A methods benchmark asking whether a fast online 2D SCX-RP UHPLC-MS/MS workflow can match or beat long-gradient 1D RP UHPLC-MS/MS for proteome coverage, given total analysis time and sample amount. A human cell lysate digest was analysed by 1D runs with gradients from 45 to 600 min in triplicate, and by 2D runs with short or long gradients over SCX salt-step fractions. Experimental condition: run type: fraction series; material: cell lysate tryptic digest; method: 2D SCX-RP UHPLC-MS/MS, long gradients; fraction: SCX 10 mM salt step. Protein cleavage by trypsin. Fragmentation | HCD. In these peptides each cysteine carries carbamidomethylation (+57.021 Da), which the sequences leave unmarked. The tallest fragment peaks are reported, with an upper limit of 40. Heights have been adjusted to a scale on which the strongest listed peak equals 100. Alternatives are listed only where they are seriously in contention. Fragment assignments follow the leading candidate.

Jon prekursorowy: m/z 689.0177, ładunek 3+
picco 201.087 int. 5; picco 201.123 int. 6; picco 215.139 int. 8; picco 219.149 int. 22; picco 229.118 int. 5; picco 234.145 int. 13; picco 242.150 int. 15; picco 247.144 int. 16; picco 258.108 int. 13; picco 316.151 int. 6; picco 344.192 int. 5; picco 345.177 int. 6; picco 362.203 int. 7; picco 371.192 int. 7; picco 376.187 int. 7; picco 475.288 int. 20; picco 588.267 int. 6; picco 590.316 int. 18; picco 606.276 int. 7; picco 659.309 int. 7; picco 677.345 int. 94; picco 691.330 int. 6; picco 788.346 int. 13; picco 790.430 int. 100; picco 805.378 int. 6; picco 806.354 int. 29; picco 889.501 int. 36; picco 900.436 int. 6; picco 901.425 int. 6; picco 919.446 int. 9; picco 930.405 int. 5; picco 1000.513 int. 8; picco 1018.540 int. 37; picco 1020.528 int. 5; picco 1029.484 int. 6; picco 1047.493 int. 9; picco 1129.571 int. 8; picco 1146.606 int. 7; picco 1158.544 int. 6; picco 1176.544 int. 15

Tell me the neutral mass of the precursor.
Taking the proton mass 1.00728 off the m/z and then multiplying by 3 gives 2064.031 Da.

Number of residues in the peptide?
Its length is 18 residues.

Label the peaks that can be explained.
234.145: y2, 362.203: y3, 475.288: y4, 590.316: y5, 677.345: y6, 790.430: y7, 889.501: y8, 1018.540: y9, 1146.606: y10, 247.144: b2, 376.187: b3, 606.276: b5, 806.354: b7, 919.446: b8, 1047.493: b9, 1176.544: b10, 344.192: y3-H2O, 345.177: y3-NH3, 1129.571: y10-NH3, 588.267: b5-H2O, 659.309: b6-H2O, 788.346: b7-H2O, 901.425: b8-H2O, 1029.484: b9-H2O, 1158.544: b10-H2O, 219.149: a2, 201.087: internal EA, 201.123: internal IS, 229.118: internal EV, 242.150: internal LQ, 258.108: internal QE, 316.151: internal ISD, 371.192: internal ELQ

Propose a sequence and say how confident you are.
VFQ[Deamidated]TEAELQEVISDLQSK (99%)

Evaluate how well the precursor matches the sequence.
Expected m/z 689.0160; deviation +2.4 ppm.

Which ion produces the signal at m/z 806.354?
m/z 806.354 corresponds to b7, i.e. the first 7 residues (VFQTEAE), charge 1+.

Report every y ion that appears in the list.
y2, y3, y4, y5, y6, y7, y8, y9 and y10.

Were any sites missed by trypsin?
The peptide contains none.